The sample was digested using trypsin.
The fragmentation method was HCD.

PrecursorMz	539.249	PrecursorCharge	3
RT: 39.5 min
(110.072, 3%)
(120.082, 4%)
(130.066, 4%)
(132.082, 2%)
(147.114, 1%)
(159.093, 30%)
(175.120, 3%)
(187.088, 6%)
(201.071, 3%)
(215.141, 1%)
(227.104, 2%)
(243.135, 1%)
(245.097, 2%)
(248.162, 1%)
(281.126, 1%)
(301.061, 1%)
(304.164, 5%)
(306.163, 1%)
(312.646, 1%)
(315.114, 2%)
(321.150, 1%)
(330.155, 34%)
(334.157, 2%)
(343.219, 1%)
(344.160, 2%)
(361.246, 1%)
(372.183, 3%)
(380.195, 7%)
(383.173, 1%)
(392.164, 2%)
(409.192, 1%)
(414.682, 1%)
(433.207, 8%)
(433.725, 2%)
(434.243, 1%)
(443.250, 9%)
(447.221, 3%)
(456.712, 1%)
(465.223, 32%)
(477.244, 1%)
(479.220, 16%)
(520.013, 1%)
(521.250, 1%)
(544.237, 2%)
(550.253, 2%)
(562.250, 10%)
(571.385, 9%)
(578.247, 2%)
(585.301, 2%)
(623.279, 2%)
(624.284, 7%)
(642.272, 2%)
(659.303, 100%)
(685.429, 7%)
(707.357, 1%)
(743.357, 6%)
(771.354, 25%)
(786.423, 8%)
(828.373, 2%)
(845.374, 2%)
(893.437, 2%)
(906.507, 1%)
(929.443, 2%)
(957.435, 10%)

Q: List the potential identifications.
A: LEHPM(ox)FWPEEER
Chance of being right: 0.99

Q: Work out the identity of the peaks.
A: 110.072 -> immonium H | 120.082 -> immonium F | 159.093 -> immonium W | 175.120 -> y1 | 215.141 -> a2 | 227.104 -> int. PE | 243.135 -> b2 | 245.097 -> int. PM(ox) | 304.164 -> y2 | 306.163 -> int. FW-CO | 312.646 -> b5++ | 321.150 -> y5-H2O++ | 330.155 -> y5++ | 334.157 -> int. FW | 380.195 -> b3 | 392.164 -> int. PM(ox)F | 414.682 -> y6-NH3++ | 433.207 -> y3 | 477.244 -> b4 | 479.220 -> b7++ | 544.237 -> y4-H2O | 562.250 -> y4 | 578.247 -> int. PM(ox)FW | 624.284 -> b5 | 642.272 -> y5-NH3 | 659.303 -> y5 | 707.357 -> b6-CH4SO | 743.357 -> a6 | 771.354 -> b6 | 893.437 -> b7-CH4SO | 929.443 -> a7 | 957.435 -> b7

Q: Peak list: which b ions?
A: b2, b3, b4, b5, b6 and b7.

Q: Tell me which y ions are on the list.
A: y1, y2, y3, y4 and y5.